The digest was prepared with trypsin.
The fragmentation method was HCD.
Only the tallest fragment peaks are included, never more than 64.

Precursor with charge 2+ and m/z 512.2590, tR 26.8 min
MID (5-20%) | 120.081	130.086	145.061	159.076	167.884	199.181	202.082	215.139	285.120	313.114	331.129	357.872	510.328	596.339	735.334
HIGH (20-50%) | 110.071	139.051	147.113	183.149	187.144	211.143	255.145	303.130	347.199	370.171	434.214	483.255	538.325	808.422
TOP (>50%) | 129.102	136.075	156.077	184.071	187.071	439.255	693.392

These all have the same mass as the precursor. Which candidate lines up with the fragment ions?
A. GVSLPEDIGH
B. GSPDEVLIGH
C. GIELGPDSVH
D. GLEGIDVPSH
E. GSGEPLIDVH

E (GSGEPLIDVH).

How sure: secure
Ions assigned:
156.077 y1
255.145 y2
370.171 y3
483.255 y4
596.339 y5
693.392 y6
347.199 y6++
145.061 b2
202.082 b3
184.071 b3-H2O
313.114 b4-H2O
159.076 int GE-CO
183.149 int PL-CO
187.071 int GE
211.143 int PL
439.255 int PLID
538.325 int PLIDV
110.071 imm H